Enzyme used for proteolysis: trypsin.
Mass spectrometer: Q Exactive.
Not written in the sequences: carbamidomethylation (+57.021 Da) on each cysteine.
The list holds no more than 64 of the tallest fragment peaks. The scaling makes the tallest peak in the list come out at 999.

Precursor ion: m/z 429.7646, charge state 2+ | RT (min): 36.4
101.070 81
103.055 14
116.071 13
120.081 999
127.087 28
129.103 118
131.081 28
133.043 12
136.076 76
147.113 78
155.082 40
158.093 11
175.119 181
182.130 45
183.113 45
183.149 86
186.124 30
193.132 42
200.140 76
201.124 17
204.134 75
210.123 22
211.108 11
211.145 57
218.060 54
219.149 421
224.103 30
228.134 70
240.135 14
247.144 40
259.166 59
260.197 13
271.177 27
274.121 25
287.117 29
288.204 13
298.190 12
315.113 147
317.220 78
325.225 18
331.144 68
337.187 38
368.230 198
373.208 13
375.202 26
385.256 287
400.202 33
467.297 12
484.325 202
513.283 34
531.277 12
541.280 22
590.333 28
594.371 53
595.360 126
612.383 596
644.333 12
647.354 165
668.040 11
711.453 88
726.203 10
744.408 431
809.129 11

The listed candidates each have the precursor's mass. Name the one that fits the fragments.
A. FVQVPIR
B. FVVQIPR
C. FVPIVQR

The answer is FVQVPIR, option A. b and y ions that find a matching peak: 8 for A, 5 for B and 4 for C.

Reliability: very strong
Interpreted peaks: Imm-Q (101.070) | Imm-F (120.081) | y1-NH3 (158.093) | y1 (175.119) | internal VQ-CO (200.140) | a2 (219.149) | internal VQ (228.134) | b2 (247.144) | y2-NH3 (271.177) | y2 (288.204) | y3-NH3 (368.230) | b3 (375.202) | y3 (385.256) | y4-NH3 (467.297) | y4 (484.325) | y5-NH3 (595.360) | y5 (612.383) | y6 (711.453)
Likely interfering peptide: IPGCILGK [z=2] - y1 (147.113) | y2 (204.134) | b2 (211.145) | y3 (317.220) | b5 (541.280) | y5 (590.333) | y6 (647.354) | y7 (744.408)